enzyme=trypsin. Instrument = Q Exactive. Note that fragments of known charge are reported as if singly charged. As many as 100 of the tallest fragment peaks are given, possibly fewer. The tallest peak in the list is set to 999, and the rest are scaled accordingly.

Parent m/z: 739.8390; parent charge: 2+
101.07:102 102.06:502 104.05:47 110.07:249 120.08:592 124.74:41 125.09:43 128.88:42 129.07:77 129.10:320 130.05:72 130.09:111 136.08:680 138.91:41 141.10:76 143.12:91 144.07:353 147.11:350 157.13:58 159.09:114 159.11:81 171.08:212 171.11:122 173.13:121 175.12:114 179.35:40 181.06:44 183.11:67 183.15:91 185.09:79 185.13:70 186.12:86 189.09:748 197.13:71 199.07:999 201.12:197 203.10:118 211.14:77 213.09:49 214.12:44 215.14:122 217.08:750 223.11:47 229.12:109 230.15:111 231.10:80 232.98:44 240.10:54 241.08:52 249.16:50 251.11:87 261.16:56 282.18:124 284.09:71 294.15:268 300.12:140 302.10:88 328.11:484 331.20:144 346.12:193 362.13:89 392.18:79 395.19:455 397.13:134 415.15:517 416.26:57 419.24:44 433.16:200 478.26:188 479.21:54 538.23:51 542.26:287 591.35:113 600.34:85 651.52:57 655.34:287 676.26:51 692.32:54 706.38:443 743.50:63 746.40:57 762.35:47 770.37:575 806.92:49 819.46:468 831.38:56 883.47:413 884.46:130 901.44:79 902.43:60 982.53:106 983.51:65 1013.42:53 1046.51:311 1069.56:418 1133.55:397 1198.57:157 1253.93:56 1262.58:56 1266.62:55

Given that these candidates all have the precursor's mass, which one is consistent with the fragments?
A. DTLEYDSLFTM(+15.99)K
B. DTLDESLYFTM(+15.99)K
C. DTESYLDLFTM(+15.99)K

Choice C (DTESYLDLFTM(+15.99)K).

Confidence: very high
Assignments: y(1) +K 147.11; y(2) +M(+15.99) 294.15; y(3) +T 395.19; y(4) +F 542.26; y(5) +L 655.34; y(6) +D 770.37; y(7) +L 883.47; y(8) +Y 1046.51; y(9) +S 1133.55; y(10) +E 1262.58; b(2) +DT 217.08; b(3) +E 346.12; b(4) +S 433.16; y(1)-18 129.10; y(1)-17 130.09; y(2)-64 230.15; y(3)-64 331.20; y(4)-64 478.26; y(5)-64 591.35; y(6)-64 706.38; y(7)-64 819.46; y(8)-64 982.53; y(9)-64 1069.56; b(2)-18 199.07; b(3)-18 328.11; b(4)-18 415.15; a(2) 189.09; int(LD-28) 201.12; int(TE-28) 203.10; int(TE-18) 213.09; int(LD) 229.12; int(TE) 231.10; int(LF) 261.16; int(YLD) 392.18; int(SYLD) 479.21; Imm-E 102.06; Imm-M 104.05; Imm-F 120.08; Imm-Y 136.08